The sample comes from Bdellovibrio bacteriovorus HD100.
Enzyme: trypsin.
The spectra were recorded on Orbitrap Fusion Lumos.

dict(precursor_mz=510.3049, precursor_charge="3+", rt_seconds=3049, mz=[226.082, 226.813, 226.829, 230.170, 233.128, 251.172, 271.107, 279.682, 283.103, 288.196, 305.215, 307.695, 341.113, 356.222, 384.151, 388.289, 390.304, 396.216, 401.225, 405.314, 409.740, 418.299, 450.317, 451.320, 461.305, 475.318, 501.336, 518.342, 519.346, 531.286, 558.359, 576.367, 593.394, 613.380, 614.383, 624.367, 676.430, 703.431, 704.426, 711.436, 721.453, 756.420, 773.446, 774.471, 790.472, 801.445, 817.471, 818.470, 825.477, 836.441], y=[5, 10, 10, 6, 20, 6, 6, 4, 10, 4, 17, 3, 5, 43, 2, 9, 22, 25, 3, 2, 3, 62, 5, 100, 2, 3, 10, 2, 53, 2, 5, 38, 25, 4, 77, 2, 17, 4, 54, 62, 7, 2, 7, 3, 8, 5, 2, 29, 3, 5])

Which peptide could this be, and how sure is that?
#1 (+304.21)-ITGQNPYK(+304.21) (high)

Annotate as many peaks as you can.
451.320 y_1
614.383 y_2
307.695 y_2²⁺
711.436 y_3
356.222 y_3²⁺
825.477 y_4
418.299 b_1
519.346 b_2
576.367 b_3
704.426 b_4
818.470 b_5
501.336 b_2-H2O
558.359 b_3-H2O
801.445 b_5-NH3
390.304 a_1
676.430 a_4
790.472 a_5
305.215 intact tag

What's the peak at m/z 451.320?
The ion y_1 accounts for m/z 451.320: the last residue (K), charge 1+.

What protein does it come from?
succinate dehydrogenase (sdhA, Q6MRQ0), residues 386 to 393.